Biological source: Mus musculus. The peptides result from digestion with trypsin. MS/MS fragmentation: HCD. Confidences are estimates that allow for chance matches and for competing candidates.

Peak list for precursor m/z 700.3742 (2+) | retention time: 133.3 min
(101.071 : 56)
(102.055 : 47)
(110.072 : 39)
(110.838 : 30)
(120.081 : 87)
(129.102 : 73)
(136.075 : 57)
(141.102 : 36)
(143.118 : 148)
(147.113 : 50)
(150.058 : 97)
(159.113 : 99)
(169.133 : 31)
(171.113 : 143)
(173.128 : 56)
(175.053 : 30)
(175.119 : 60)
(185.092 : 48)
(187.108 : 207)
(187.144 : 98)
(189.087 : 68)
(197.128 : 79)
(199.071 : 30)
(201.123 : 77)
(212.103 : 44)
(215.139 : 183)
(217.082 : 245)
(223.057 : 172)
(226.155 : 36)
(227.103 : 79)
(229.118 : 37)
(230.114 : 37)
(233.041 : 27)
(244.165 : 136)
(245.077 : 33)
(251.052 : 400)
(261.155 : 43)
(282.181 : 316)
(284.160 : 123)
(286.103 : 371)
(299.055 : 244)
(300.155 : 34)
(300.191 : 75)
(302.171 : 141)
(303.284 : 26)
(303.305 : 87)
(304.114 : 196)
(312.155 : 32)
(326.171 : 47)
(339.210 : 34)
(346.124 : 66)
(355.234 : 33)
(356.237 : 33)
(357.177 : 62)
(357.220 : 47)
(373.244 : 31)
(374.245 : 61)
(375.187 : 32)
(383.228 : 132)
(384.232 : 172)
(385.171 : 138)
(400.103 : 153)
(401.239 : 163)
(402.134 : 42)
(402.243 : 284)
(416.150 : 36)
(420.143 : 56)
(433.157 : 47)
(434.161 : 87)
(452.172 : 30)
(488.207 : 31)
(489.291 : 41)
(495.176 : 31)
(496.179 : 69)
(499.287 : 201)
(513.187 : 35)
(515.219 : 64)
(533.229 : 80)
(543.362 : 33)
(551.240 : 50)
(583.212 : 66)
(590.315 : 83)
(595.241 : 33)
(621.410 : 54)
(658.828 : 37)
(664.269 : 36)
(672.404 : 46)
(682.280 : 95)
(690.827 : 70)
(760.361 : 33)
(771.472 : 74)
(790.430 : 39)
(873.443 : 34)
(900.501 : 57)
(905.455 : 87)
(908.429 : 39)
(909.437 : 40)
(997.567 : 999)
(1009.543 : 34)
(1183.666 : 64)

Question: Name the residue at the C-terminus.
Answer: Arginine [R].

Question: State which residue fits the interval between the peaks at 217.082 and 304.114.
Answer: Between the peaks lies a gap of 87.032, matching serine (S), for which the residue mass is 87.032.

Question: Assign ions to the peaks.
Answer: 175.119 (y1 +R), 543.362 (y5), 672.404 (y6 +E), 771.472 (y7 +V), 997.567 (y9 +PE), 499.287 (y9^2), 1183.666 (y11 +SV), 217.082 (b2 +SE), 304.114 (b3 +S), 199.071 (b2-18), 286.103 (b3-18), 385.171 (b4-18), 189.087 (a2), 284.160 (int(SVP)), 300.155 (int(VEA)), 326.171 (int(VPE)), 102.055 (imm(E))

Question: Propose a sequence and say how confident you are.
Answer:
- SESVPEVEALLAR, probability 99%

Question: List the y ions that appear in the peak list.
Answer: y1, y5, y6, y7, y9 and y11.

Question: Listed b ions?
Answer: b2 and b3.

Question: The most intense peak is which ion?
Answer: The ion at m/z 997.567 is y9, corresponding to the last 9 residues (PEVEALLAR), charge 1+.

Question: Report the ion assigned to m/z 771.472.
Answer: It is y7 at m/z 771.472: the last 7 residues (VEALLAR), charge 1+.